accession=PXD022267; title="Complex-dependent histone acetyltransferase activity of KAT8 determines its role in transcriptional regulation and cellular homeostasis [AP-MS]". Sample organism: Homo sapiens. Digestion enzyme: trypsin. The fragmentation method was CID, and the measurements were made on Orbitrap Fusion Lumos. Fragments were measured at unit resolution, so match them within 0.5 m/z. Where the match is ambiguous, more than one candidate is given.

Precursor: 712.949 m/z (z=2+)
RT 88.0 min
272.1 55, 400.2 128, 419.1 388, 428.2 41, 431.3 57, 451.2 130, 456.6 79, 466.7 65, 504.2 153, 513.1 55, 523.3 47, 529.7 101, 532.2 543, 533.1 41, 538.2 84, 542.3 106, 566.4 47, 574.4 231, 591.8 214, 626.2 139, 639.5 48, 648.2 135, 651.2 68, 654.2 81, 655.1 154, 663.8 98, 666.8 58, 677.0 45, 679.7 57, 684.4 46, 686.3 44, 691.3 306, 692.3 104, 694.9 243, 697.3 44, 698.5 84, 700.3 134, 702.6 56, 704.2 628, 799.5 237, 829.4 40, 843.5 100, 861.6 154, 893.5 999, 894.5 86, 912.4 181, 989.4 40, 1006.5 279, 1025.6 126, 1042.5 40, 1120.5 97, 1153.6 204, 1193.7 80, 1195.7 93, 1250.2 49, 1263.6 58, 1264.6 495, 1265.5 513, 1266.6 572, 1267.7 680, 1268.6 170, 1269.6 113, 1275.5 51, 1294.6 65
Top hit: [+304.2071]-NLPAVLLQPR
Match probability: 0.99
Elemental formula: C59[13C]7H114N16[15N]2O16 | Theoretical neutral mass: 1423.8836 Da | Bonds covered: 7 of 9 | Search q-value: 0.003 | Protein: Host cell factor 1 (HCFC1, P51610) | Residues: 9-18 | Specificity: one end was not made by the enzyme | Stretches of unproven order: P3-A4, P9-R10
Annotation:
- 272.1: y2
- 400.2: y3
- 419.1: b1
- 504.2: a2
- 513.1: y4
- 532.2: b2
- 533.1: b2 isotope
- 626.2: y5
- 700.3: b4
- 704.2: precursor-H2O++
- 799.5: b5
- 893.5: y8
- 894.5: y8 isotope
- 912.4: b6
- 989.4: y9-NH3
- 1006.5: y9
- 1025.6: b7
- 1153.6: b8